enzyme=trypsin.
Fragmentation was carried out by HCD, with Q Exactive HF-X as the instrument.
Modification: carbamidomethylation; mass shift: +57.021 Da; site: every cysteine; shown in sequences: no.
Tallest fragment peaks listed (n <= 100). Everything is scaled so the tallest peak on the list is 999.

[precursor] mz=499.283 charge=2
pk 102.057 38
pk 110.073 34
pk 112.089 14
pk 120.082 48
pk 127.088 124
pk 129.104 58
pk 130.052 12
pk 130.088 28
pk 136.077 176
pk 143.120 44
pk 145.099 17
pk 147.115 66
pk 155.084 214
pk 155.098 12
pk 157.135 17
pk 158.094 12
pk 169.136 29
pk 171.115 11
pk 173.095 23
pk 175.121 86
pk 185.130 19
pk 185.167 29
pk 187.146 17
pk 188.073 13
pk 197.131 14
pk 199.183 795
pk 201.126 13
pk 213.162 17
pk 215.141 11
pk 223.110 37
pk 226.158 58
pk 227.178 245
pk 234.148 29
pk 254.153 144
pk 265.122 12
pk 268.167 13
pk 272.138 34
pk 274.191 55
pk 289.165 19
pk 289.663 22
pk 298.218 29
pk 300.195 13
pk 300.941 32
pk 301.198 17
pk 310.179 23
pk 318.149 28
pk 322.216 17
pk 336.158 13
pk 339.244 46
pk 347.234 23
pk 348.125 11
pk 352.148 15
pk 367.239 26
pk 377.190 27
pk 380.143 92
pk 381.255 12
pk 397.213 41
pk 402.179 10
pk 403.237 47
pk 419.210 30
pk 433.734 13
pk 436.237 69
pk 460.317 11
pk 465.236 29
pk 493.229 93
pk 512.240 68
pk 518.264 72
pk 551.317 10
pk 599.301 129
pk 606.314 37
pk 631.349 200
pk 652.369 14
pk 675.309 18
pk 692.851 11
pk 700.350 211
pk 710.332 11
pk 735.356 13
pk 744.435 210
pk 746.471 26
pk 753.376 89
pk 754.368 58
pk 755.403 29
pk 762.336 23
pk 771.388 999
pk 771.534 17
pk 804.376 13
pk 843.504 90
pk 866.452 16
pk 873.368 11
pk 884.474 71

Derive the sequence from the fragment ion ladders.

The 2+ precursor at m/z 499.283 corresponds to a neutral mass of 996.551 Da.

From a start of water plus a proton (19.018), the y ions read from the C-terminal end:
y1 175.121: +156.103 = R
y2 289.165: +114.044 = N
y3 436.237: +147.072 = F
y4 599.301: +163.064 = Y
y5 700.350: +101.049 = T
y6 771.388: +71.038 = A
y7 884.474: +113.086 = L/I
MH+ - last y ion: 113.08 = L/I

b series (read from the N-terminus; start 1.007, a proton):
b2 227.178: +226.171 = a gap consistent with L/I + L/I
b3 298.218: +71.040 = A

The match is LIATYFNR (calculated mass 996.539 Da). The steps do not tell L from I, so the letters chosen there are not shown by the ladders.

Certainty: 99%
Fragment annotation: y1 (175.121), y2 (289.165), y3 (436.237), y4 (599.301), y5 (700.350), y6 (771.388), y7 (884.474), b2 (227.178), b3 (298.218), y1-NH3 (158.094), y2-NH3 (272.138), y3-NH3 (419.210), y6-H2O (753.376), y6-NH3 (754.368), y6-H2O 2+ (377.190), y7-H2O 2+ (433.734), b4-H2O (381.255), a2 (199.183), int. AT-CO (145.099), int. AT-H2O (155.084), int. IA-CO (157.135), int. AT (173.095), int. IA (185.130), int. TY (265.122), int. ATY-H2O (318.149), int. ATY (336.158), immonium R-NH3 (112.089), immonium F (120.082), immonium Y (136.077)